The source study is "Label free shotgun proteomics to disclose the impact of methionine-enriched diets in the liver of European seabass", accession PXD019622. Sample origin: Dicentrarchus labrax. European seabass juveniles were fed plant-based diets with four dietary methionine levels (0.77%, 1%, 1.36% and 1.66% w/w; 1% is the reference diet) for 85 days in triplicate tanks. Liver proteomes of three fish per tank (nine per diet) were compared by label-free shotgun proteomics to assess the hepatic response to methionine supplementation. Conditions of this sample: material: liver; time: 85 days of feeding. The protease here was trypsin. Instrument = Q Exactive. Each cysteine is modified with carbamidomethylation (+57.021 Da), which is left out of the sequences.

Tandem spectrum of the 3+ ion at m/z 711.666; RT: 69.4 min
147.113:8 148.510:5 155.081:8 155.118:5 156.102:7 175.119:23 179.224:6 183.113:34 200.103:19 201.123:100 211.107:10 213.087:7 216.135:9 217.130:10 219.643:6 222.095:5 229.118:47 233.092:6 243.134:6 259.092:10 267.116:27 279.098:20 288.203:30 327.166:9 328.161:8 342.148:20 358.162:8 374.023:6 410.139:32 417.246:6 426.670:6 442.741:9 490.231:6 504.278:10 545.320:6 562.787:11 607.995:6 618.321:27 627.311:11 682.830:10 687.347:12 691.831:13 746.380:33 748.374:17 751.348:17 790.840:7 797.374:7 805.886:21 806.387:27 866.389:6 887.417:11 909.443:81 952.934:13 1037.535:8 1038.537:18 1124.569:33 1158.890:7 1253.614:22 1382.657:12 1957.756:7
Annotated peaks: y1 = 175.119, y2 = 288.203, y3 = 417.246, y4 = 504.278, y5 = 618.321, y6 = 746.380, y7 = 909.443, y8 = 1037.535, y9 = 1124.569, y9++ = 562.787, y10 = 1253.614, y10++ = 627.311, y11 = 1382.657, y11++ = 691.831, y12++ = 748.374, y13++ = 805.886, y14++ = 887.417, y15++ = 952.934, b2 = 229.118, y11-H2O++ = 682.830, y13-NH3++ = 797.374, b2-H2O = 211.107, b3-H2O = 342.148, a2 = 201.123, SK internal = 216.135, LE internal = 243.134, EE internal = 259.092, YD internal = 279.098, DLE internal = 358.162, MYD internal = 410.139, y13++ isotope = 806.387
Top candidate: EVMYDLEESKYQNSELR 99%
Elemental formula: C91H141N23O34S | Monoisotopic mass: 2131.9732 Da | Intensity explained: 71% | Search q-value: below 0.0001 | Species: Dicentrarchus labrax | Neutral mass: 2131.976 Da